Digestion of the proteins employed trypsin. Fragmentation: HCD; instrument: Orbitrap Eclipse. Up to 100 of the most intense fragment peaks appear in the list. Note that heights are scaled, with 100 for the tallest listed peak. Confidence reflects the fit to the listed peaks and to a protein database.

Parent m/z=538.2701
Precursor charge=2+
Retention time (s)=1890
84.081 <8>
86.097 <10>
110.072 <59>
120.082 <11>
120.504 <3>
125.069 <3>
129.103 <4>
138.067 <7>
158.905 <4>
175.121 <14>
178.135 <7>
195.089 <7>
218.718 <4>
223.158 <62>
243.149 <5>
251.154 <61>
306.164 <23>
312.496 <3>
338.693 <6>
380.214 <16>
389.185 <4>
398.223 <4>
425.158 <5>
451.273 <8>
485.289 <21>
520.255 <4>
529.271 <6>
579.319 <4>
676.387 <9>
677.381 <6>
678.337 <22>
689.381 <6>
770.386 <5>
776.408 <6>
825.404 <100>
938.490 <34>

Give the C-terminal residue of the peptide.
It is arginine (R).

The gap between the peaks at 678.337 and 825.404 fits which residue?
Subtraction gives 147.067, which matches the residue mass of phenylalanine (F) (147.068).

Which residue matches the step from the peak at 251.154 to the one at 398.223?
The residue mass of phenylalanine (F) is 147.068, which matches the gap of 147.069.

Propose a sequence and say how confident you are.
HLFGSVEMR
Conf.: 0.99
Other possibilities: none

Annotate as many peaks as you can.
y1: 175.121
y2: 306.164
y6: 678.337
y7: 825.404
y8: 938.490
b2: 251.154
b3: 398.223
b7: 770.386
b3-18: 380.214
a2: 223.158
p-18^2: 529.271
immonium L/I: 86.097
immonium H: 110.072
immonium F: 120.082

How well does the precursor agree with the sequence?
We calculate m/z 538.2713, so the error is -2.2 ppm.

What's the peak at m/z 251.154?
The peak at m/z 251.154 is assigned to b2, which represents the first 2 residues (HL), charge 1+.

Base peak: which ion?
The ion at m/z 825.404 is y7, corresponding to the last 7 residues (FGSVEMR), charge 1+.

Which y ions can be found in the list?
y1, y2, y6, y7 and y8.